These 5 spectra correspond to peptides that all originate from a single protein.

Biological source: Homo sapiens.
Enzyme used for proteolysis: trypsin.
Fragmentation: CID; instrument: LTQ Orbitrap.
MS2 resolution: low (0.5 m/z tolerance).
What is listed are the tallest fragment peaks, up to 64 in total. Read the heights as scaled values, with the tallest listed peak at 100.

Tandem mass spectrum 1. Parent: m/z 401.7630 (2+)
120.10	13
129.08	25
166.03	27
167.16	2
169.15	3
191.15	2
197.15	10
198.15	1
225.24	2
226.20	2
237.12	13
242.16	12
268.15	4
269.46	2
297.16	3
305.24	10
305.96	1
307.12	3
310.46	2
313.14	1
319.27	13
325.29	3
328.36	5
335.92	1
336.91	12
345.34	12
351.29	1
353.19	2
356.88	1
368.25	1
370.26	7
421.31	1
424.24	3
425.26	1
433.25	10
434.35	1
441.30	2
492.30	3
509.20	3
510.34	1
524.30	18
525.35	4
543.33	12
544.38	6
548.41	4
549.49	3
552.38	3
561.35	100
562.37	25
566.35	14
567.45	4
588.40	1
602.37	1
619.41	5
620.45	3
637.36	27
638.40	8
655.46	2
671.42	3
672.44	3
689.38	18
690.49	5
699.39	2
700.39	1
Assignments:
  561.35 y5
  166.03 y1
  637.36 b6
  562.37 y5+i
  689.38 y6
  566.35 b5
  120.10 imm F
  237.12 y2
  345.34 y6^2
  543.33 y5-18
  242.16 b2
  433.25 y4
  638.40 b6+i
  370.26 b3
  690.49 y6+i
  619.41 b6-18
  548.41 b5-18
  567.45 b5+i
  671.42 y6-18
  434.35 y4+i
Sequence: LKKPVAF
Probability: 99%
Competing matches: -

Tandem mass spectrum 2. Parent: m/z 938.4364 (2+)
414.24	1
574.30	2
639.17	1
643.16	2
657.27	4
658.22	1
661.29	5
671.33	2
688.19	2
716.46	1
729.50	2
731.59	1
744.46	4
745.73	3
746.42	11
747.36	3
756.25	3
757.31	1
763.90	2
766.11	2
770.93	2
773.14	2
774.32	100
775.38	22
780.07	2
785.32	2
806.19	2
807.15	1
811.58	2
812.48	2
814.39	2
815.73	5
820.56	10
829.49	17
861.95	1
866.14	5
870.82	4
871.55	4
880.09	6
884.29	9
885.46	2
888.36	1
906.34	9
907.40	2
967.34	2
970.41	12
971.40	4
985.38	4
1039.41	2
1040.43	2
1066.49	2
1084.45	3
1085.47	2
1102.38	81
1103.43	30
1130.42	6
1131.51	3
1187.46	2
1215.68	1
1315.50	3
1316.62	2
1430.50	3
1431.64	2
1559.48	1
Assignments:
  774.32 b6
  1102.38 y10
  1103.43 y10+i
  775.38 b6+i
  829.49 b14^2
  970.41 b8
  746.42 y7
  820.56 b14-18^2
  906.34 y8
  1130.42 b9
  661.29 b5
  871.55 b7
  971.40 b8+i
  1084.45 y10-18
  747.36 y7+i
  756.25 b6-18
  1430.50 b12
  1131.51 b9+i
  1315.50 b11
  907.40 y8+i
  1316.62 b11+i
  1431.64 b12+i
Sequence: RQEC[+57.0215]SIPVC[+57.0215]GQDQVTV
Probability: 99%
Competing matches: -

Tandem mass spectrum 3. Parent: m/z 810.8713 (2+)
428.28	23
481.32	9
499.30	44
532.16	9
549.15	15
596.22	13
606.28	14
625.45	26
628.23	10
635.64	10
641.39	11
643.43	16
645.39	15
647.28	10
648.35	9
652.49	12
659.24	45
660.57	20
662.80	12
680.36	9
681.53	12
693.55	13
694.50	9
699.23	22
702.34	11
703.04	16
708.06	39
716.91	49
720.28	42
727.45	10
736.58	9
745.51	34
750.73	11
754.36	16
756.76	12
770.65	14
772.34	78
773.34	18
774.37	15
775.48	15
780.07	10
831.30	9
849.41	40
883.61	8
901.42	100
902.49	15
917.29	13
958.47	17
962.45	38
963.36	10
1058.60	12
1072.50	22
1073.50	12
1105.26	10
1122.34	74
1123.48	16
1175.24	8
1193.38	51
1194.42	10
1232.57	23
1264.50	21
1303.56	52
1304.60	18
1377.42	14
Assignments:
  901.42 b8
  772.34 b7
  1122.34 y10
  1303.56 b12
  1193.38 y11
  716.91 b13^2
  659.24 b6
  499.30 b5
  720.28 y7
  849.41 y8
  962.45 y9
  745.51 b14^2
  1232.57 b11
  428.28 b4
  1072.50 b10
  1264.50 y12
  1304.60 b12+i
  773.34 b7+i
  958.47 b9
  1123.48 y10+i
  754.36 b7-18
  902.49 b8+i
  549.15 y5
  1073.50 b10+i
  641.39 b6-18
  1194.42 y11+i
  963.36 y9+i
  831.30 y8-18
  481.32 b5-18
Sequence: DKLAAC[+57.0215]LEGNC[+57.0215]AEGL
Probability: 99%
Competing matches: -

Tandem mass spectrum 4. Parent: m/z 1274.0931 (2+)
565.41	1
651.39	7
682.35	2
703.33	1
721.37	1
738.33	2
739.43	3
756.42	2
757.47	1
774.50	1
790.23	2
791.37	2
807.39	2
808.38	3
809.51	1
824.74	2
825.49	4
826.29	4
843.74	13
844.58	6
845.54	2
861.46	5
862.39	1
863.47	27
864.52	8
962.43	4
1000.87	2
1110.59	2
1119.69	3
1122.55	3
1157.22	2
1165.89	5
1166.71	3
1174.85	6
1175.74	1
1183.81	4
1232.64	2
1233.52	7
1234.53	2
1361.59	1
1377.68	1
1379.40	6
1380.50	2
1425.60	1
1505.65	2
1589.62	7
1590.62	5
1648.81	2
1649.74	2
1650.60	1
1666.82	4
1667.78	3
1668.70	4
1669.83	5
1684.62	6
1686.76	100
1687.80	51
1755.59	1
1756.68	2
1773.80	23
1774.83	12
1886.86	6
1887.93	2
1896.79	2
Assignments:
  1686.76 y14
  1687.80 y14+i
  863.47 y7
  1773.80 y15
  843.74 y14^2
  1774.83 y15+i
  864.52 y7+i
  1233.52 y10-17
  1589.62 y13
  651.39 y5
  1684.62 b16
  1379.40 y11
  1886.86 y16
  861.46 b9
  1669.83 y14-17
  1590.62 y13+i
  1666.82 b16-18
  1668.70 y14-18
  962.43 y8
  1122.55 y9
  1887.93 y16+i
  1232.64 y10-18
  1000.87 y17^2
  756.42 b8-18
  1896.79 b18
  1234.53 y10-17+i
  1380.50 y11+i
  862.39 b9+i
  1425.60 b14
Sequence: SEGSSVNLSPPLEQC[+57.0215]VPDRGQQY
Probability: 99%
Competing matches: -

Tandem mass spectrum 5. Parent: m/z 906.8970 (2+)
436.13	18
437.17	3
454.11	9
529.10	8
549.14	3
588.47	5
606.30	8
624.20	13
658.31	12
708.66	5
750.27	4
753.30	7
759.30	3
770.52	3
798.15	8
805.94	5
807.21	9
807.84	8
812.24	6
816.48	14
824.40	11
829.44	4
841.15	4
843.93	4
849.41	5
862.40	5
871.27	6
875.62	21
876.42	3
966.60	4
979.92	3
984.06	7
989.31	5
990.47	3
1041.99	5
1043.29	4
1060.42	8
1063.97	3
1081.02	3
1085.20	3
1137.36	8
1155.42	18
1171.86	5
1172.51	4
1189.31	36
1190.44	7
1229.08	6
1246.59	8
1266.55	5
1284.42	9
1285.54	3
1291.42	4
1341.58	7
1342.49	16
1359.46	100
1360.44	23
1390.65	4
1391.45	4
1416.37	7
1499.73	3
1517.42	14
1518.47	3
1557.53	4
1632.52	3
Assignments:
  1359.46 b13
  1189.31 b11
  1360.44 b13+i
  436.13 y4-18
  1155.42 y11
  1342.49 b13-17
  1517.42 b15
  624.20 y6
  658.31 b6
  824.40 y8
  454.11 y4
  1284.42 y12
  807.21 y8-17
  606.30 y6-18
  1137.36 y11-18
  1060.42 b10
  1246.59 b12
  529.10 b5
  1190.44 b11+i
  753.30 y7
  1341.58 b13-18
  1416.37 b14
  812.24 b8-17
  989.31 b9
  1266.55 y12-18
  1043.29 b10-17
  1172.51 b11-17
  1557.53 y14
  829.44 b8
  549.14 y5-18
  1518.47 b15+i
  1285.54 y12+i
  990.47 b9+i
  1499.73 b15-18
Sequence: LAAC[+57.0215]LEGNC[+57.0215]AEGLGTNY
Probability: 99%
Competing matches: -

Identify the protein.
Prothrombin (F2, P00734).

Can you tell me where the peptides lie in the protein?
DKLAACLEGNCAEGL (98-112), LAACLEGNCAEGLGTNY (100-116), RQECSIPVCGQDQVTV (178-193), SEGSSVNLSPPLEQCVPDRGQQY (199-221), LKKPVAF (468-474).

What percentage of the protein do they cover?
They cover 65 of 622 residues (10%).